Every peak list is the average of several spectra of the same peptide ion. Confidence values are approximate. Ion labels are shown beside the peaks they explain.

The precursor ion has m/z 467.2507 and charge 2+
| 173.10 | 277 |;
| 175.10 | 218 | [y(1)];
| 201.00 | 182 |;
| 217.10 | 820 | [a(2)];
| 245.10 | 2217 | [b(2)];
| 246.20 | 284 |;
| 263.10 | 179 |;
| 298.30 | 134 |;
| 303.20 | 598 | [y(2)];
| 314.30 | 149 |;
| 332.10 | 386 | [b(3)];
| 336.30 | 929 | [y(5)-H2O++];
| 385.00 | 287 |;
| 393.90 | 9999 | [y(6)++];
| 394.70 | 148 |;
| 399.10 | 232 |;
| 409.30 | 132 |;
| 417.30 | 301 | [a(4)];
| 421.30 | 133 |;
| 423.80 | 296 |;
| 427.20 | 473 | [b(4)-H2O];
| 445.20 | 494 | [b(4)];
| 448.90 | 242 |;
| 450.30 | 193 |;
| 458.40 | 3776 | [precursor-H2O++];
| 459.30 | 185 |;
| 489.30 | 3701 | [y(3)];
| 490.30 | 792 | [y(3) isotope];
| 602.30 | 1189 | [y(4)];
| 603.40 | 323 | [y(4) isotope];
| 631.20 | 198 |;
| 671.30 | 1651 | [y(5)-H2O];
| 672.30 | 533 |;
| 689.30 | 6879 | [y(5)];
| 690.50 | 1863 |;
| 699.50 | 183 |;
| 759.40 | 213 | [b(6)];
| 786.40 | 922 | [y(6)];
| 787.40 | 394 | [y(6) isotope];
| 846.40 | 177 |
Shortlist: {"FPSLWQR": "very strong"}
Chemical formula: C45H64N12O10
Calculated monoisotopic mass: 932.4868 Da
Taxon: Escherichia coli

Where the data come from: Derived from Escherichia coli. How were the ions fragmented? By CID. Low-resolution MS/MS; allow 0.5 m/z on fragment masses.